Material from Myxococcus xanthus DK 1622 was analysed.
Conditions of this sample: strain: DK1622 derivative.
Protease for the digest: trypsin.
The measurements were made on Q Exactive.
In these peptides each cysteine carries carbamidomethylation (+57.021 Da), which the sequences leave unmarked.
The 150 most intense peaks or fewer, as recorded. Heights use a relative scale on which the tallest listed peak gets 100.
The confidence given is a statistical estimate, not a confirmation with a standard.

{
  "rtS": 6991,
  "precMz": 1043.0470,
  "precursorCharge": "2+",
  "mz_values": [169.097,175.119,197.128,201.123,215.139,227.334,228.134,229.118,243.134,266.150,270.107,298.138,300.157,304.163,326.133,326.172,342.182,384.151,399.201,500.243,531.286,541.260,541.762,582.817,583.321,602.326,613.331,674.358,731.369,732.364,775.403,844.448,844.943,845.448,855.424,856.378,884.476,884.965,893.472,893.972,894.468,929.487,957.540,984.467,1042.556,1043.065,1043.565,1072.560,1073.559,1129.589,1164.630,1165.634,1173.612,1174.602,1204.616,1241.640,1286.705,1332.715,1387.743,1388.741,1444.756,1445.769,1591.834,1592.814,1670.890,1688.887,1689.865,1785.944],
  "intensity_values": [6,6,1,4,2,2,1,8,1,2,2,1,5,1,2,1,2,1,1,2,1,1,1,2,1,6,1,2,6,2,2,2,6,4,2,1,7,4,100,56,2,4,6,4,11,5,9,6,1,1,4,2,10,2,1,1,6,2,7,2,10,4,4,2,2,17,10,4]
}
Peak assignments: y1 (175.12), y2 (304.16), y4 (531.29), y5 (602.33), y6 (731.37), y7 (844.45), y8 (957.54), y9 (1072.56), y10 (1173.61), y11 (1286.71), y12 (1387.74), y13 (1444.76), y14 (1591.83), y15 (1688.89), y15++ (844.94), y16 (1785.94), y16++ (893.47), b2 (229.12), b3 (300.16), b12 (1241.64), y15-H2O (1670.89), y16-H2O++ (884.48), y16-NH3++ (884.97), a2 (201.12), int. AP (169.10), int. TL-H2O (197.13), int. TL (215.14), int. QV (228.13), int. IE (243.13), int. APP (266.15), int. EAP (298.14), int. PPF (342.18), int. PPFG (399.20), int. PPFGTL (613.33), y15++ 13C (845.45), y16++ 13C (893.97), y16++ 13C2 (894.47), y9 13C (1073.56), y12 13C (1388.74), y13 13C (1445.77)
Likeliest peptide: VEAPPFGTLTDLIEAQVER
P(correct): 99%
Modified residues: none; Monoisotopic mass: 2084.0790 Da; Share of listed intensity explained: 79%; Bond coverage: 16 of 18; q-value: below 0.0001; Species: Myxococcus xanthus; Observed mass: 2084.079 Da; Order not shown by the fragments: V1-E2, Q16-V17